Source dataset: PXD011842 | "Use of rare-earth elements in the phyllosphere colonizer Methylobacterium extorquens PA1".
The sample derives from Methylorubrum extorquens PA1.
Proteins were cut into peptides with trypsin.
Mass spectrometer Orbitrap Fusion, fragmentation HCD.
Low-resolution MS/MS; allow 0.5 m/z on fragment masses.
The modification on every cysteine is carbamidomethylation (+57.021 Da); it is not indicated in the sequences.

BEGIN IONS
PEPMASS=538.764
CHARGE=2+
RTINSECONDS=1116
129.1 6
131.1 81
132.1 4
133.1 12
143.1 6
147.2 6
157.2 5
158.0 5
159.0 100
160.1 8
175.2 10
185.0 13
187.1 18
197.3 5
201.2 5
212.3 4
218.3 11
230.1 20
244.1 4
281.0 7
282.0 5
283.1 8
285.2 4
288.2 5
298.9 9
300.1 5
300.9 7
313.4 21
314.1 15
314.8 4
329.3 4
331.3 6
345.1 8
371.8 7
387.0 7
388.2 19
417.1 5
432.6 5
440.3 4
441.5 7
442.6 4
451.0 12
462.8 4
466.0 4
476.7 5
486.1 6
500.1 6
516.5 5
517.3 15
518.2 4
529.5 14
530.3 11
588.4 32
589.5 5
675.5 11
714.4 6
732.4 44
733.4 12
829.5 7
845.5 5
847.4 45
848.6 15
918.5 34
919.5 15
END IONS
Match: SAADGSAEGLAK, near certain
Modified residues: none | Chemical formula: C43H73N13O19 | Calculated monoisotopic mass: 1075.5146 Da | Matched intensity: 65% | Cleavages seen: 10 of 11 | Protein match: NUDIX hydrolase (KEC54_24060, A0AAX3WD44) | Stretches of unproven order: S1-A2
Fragment matches:
| m/z | ion |
|---|---|
| 159.0 | b2+ |
| 131.1 | a2+ |
| 847.4 | y9+ |
| 732.4 | y8+ |
| 918.5 | y10+ |
| 588.4 | y6+ |
| 230.1 | b3+ |
| 388.2 | y4+ |
| 919.5 | y10+ M+1 |
| 517.3 | y5+ |
| 848.6 | y9+ M+1 |
| 451.0 | y10-H2O++ |
| 733.4 | y8+ M+1 |
| 218.3 | y2+ |
| 675.5 | y7+ |
| 345.1 | b4+ |
| 829.5 | y9-H2O+ |
| 331.3 | y3+ |
| 147.2 | y1+ |
| 714.4 | y8-H2O+ |
| 129.1 | y1-H2O+ |
| 589.5 | y6+ M+1 |
| 201.2 | y2-NH3+ |
| 518.2 | y5+ M+1 |
| 212.3 | b3-H2O+ |